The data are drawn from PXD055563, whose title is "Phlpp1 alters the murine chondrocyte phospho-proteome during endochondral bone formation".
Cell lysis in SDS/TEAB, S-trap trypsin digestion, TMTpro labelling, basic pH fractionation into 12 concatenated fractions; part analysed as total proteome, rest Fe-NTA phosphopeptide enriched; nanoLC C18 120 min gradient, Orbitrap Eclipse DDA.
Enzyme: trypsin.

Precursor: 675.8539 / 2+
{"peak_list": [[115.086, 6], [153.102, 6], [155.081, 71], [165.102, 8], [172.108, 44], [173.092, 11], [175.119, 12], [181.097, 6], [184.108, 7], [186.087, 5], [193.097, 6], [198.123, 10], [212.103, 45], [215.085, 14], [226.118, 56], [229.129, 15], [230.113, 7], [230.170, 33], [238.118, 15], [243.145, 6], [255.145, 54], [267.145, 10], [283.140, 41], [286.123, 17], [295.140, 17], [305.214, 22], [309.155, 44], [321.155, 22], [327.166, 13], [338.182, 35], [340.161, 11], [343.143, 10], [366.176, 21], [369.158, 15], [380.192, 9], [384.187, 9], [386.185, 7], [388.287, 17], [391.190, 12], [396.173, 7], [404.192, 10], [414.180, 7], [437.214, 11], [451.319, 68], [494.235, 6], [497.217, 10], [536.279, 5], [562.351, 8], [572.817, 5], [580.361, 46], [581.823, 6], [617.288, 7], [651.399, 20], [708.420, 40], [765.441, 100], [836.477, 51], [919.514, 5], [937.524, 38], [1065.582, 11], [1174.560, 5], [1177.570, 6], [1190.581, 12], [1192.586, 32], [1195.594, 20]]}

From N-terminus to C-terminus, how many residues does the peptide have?
A total of 12 residues.

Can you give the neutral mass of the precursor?
Computed: 1349.693 Da. Method: (m/z − 1.00728) × 2.

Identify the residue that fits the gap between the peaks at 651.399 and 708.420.
Observed 57.021, residue mass 57.021, matched to glycine (G).

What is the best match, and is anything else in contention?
{"MGPGATAGGAEK(tmtpro)": "confident"}

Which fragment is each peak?
  186.087 internal-AGG
  212.103 internal-GPG
  226.118 internal-PGA
  230.113 internal-GAT
  283.140 internal-GPGA
  286.123 b3
  305.214 intact tag
  327.166 internal-PGAT
  343.143 b4
  386.185 a5
  396.173 b5-H2O
  414.180 b5
  451.319 y1
  497.217 b6-H2O
  562.351 y2-H2O
  572.817 y10-H2O++
  580.361 y2
  581.823 y10++
  651.399 y3
  708.420 y4
  765.441 y5
  836.477 y6
  919.514 y7-H2O
  937.524 y7
  1065.582 y9

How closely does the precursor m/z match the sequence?
Taking 675.8540 as the calculated m/z, the error equals -0.1 ppm.

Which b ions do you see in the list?
b3, b4 and b5.

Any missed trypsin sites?
No site was missed.